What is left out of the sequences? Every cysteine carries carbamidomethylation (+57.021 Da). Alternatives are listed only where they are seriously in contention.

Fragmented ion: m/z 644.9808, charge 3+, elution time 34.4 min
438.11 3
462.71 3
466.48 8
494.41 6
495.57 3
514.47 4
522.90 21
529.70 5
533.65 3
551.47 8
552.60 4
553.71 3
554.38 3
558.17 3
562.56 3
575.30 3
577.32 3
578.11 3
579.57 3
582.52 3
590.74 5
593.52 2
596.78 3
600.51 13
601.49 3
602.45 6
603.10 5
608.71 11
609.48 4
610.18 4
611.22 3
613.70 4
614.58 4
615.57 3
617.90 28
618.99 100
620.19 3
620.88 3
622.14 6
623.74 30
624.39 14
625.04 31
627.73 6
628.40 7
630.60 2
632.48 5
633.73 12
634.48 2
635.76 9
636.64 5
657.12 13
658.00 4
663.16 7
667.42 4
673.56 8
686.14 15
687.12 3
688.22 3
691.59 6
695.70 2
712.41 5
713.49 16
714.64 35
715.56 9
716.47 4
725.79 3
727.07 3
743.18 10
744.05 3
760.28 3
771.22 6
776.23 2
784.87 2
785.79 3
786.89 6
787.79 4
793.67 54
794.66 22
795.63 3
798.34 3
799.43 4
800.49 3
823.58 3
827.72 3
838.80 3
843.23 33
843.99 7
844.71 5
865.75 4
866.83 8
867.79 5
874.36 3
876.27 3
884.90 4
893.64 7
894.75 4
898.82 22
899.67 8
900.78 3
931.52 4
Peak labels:
575.30	y5+
712.41	y6+
600.51	y10++
657.12	y11++
713.49	y12++
793.67	y13++
843.23	y14++
Sequence: M[+15.9949]TVCLLCDLVHEDIAK
Assignment confidence: very high
Modified residues: oxidation on M1
Calculated mass: 1931.9155 Da
Share of listed intensity explained: 17%
Backbone bonds with an ion: 7 of 15
Species: Leishmania infantum
Measured neutral mass: 1931.921 Da
Order not fixed by the main ion series: M1-T2, C7-V10, E12-K16

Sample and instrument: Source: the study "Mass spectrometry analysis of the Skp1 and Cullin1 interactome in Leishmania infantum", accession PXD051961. Derived from Leishmania infantum. Promastigote NP-40 lysates (20 mg protein) immunoprecipitated with anti-myc beads, on-bead trypsin digestion, C18 StageTip desalting; EASY-nLC PicoFrit C18 65 min gradient, Orbitrap Velos DDA top20 CID; Proteome Discoverer/Sequest. Conditions of this sample: material: promastigote cells; genotype: parental Cas9 T7 (untagged control); treatment: anti-myc pull-down, no bait (control); extract: anti-myc immunoprecipitate, on-bead tryptic digest. For digestion, trypsin was used. Fragmentation by CID; spectra measured on LTQ Orbitrap Velos. Fragment masses are of low resolution, good to about 0.5 m/z.